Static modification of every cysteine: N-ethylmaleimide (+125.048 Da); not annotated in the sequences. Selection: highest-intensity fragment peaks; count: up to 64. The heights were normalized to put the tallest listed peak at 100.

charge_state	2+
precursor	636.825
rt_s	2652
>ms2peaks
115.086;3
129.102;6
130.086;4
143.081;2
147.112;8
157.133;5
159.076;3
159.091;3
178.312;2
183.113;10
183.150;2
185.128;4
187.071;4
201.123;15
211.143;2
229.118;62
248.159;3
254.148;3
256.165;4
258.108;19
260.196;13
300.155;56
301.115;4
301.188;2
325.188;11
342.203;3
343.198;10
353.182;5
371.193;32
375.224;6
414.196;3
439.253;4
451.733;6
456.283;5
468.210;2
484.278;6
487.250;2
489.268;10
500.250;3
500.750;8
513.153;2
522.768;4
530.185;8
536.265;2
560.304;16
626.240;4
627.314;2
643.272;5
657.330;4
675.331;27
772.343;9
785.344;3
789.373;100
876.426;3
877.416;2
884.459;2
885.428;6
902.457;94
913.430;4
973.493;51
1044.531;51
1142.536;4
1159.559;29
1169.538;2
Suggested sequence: LDAALNDANDLK (confidence 99%)
Modifications: none
Monoisotopic mass: 1271.6357 Da
Bond coverage: 11 of 11
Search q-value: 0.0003
Order not shown by the fragments: none
Explained peaks: {"115.086": "internal AA-CO", "129.102": "y1-H2O", "130.086": "y1-NH3", "143.081": "internal AA", "147.112": "y1", "157.133": "internal AL-CO", "159.076": "internal DA-CO", "185.128": "internal AL", "187.071": "internal DA", "201.123": "a2", "229.118": "b2", "256.165": "internal AAL", "258.108": "internal DAA", "260.196": "y2", "300.155": "b3", "301.115": "internal NDA", "343.198": "a4", "353.182": "b4-H2O", "371.193": "b4", "375.224": "y3", "414.196": "internal ALND", "451.733": "y8^2", "456.283": "a5", "484.278": "b5", "487.250": "y9^2", "489.268": "y4", "522.768": "y10^2", "560.304": "y5", "675.331": "y6", "772.343": "y7-NH3", "789.373": "y7", "885.428": "y8-NH3", "902.457": "y8", "973.493": "y9", "1044.531": "y10", "1142.536": "y11-NH3", "1159.559": "y11"}

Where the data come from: The study covers Yarrowia lipolytica and Rhodotorula toruloides. Sample conditions: strain: IFO0880; material: cells; method: label-free data-dependent acquisition, Orbitrap Fusion Lumos. Proteins were cut into peptides with trypsin. Fragmentation: HCD.